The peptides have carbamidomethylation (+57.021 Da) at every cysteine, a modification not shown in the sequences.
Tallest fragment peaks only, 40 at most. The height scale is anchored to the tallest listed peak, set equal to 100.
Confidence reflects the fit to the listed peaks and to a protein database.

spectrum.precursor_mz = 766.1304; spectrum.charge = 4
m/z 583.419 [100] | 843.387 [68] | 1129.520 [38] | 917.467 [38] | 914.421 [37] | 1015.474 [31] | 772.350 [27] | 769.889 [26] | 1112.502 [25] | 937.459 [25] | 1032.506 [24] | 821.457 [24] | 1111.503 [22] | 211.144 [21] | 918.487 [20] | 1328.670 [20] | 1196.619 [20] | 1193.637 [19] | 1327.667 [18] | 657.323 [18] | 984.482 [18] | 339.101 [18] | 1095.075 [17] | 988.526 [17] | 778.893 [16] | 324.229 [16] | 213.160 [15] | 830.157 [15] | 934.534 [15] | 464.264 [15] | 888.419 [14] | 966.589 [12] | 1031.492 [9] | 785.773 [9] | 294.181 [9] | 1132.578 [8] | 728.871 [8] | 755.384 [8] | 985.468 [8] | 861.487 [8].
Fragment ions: [(294.181, "y(2) +FK"), (657.323, "y(5) +SFE"), (772.350, "y(6) +D"), (843.387, "y(7) +A"), (914.421, "y(8) +A"), (1015.474, "y(9) +T"), (1129.520, "y(10) +N"), (213.160, "b(2) +IV"), (1196.619, "b(10)"), (1327.667, "b(11) +M"), (778.893, "b(13)++ +QT"), (1111.503, "y(10)-H2O"), (769.889, "b(13)-H2O++"), (1112.502, "y(10)-H2O iso1"), (1328.670, "b(11) iso1")]
Peptide call: IVNLREIQDDMQTLYVNTAADSFEFK picked at isotope +1 [fairly high]
Protein match: Structural maintenance of chromosomes flexible hinge domain-containing protein 1 (SMCHD1, A6NHR9) | Position in protein: 389-414 | Protein's organism: Homo sapiens | Neutral mass: 3060.492 Da (M+1 peak) | Order not fixed by the main ion series: I1-V2, N3-D10, Q12-T13, L14-V16, S22-E24, F25-K26

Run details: Taxon: Homo sapiens. Sample conditions: strain: U2OS; treatment: hydroxyurea; time: 24 h; extract: His10-SUMO-2 conjugate purification (denaturing). Digestion enzyme: trypsin. Note that fragmentation was by HCD.